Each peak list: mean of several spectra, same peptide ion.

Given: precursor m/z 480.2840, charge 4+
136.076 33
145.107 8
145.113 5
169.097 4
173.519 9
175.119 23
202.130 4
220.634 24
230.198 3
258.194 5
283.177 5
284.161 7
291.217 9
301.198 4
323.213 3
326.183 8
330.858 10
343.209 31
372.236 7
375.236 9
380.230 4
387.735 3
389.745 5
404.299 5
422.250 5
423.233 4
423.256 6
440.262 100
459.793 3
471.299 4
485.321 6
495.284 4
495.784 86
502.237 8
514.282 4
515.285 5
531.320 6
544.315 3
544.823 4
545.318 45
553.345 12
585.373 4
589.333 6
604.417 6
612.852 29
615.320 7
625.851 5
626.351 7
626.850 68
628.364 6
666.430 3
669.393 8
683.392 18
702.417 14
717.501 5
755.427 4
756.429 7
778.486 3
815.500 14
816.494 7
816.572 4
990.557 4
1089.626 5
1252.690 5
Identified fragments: y(1) (175.119), y(3) (343.209), y(4) (440.262), y(4)(2+) (220.634), y(5) (553.345), y(6) (666.430), b(1) (202.130), b(2) (301.198), b(3) (372.236), b(4) (485.321), b(6) (778.486), b(6)(2+) (389.745), b(8) (990.557), b(8)(2+) (495.784), b(8)(3+) (330.858), b(9) (1089.626), b(9)(2+) (545.318), b(10) (1252.690), b(10)(2+) (626.850), b(11)(2+) (683.392), y(3)-NH3 (326.183), y(4)-H2O (422.250), y(4)-NH3 (423.233), PA internal (169.097), Y immonium (136.076), cleaved tag (145.107)
Putative peptide: [iTRAQ4plex]-GVALHRPDVYLLPPAR [0.99]
Modifications: an iTRAQ 4-plex tag on the N-terminus | Elemental formula: C86[13C]3H144N25[15N]O21 | Calculated mass: 1917.1070 Da | Explained intensity: 68% | Bond coverage: 12 of 15

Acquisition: The analysed material came from Plasmodium falciparum. Fragmentation mode: HCD.